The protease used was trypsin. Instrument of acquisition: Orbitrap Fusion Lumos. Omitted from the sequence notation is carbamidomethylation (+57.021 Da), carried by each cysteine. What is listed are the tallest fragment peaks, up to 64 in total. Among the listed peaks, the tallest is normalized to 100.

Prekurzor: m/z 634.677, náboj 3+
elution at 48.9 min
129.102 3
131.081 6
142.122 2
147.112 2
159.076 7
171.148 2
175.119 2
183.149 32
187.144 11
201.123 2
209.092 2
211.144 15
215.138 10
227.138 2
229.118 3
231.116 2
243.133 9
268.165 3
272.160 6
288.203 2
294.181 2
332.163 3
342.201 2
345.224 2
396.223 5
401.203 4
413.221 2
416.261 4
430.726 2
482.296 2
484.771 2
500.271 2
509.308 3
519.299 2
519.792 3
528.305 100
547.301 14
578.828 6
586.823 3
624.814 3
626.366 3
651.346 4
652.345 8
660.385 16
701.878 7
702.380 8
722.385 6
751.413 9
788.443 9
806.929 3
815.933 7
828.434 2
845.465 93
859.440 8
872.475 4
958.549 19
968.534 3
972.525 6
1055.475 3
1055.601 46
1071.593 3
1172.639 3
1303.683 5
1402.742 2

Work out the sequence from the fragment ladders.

With m/z 634.677 and charge 3+, the precursor has a neutral mass of 1901.009 Da.

With water plus a proton (19.018) as the starting point, the y ladder from the C-terminus reads:
y1 147.112: +128.094 = K
y ion 651.346: +504.234 = a stretch that the mass alone does not identify
y ion 722.385: +71.039 = A
y ion 859.440: +137.055 = H
y ion 972.525: +113.085 = L/I
y ion 1071.593: +99.068 = V
y ion 1172.639: +101.046 = T
y ion 1303.683: +131.044 = M
y ion 1402.742: +99.059 = V
The gap from the last y ion to the whole peptide (MH+) is 499.27, which corresponds to a stretch that the mass alone does not identify

b series, reading in from the N-terminus, initial value a proton (1.007):
b2 159.076: +158.069 = a mass that would fit A + S, or G + T
b3 272.160: +113.084 = L/I
b4 401.203: +129.043 = E
b5 500.271: +99.068 = V

What the steps support is <gap 158.069>LEVVMTVLHA<gap 504.234>K; they leave the rest open. L is written for L/I.

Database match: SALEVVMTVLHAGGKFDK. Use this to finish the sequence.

Gap 158.069 -> SA (158.069)
Gap 504.234 -> GGKFD (504.233)
Total: 1901.008 Da calculated, 1901.009 Da from the precursor.

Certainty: near certain
What each peak is:
147.112,y1
651.346,y6
722.385,y7
859.440,y8
972.525,y9
1071.593,y10
1172.639,y11
586.823,y11 2+
1303.683,y12
652.345,y12 2+
1402.742,y13
701.878,y13 2+
751.413,y14 2+
815.933,y15 2+
872.475,y16 2+
159.076,b2
272.160,b3
401.203,b4
500.271,b5
129.102,y1-H2O
806.929,y15-H2O 2+
131.081,a2
702.380,y13 2+ iso1
Another precursor seems to contribute: LTPIGQLMAGLR (2+, m/z 635.37): y1 175.119, b2 215.138, y2 288.203, y3 345.224, y4 416.261, b5 482.296, y5 547.301, y6 660.385, y7 788.443, y8 845.465, y9 958.549, y10 1055.601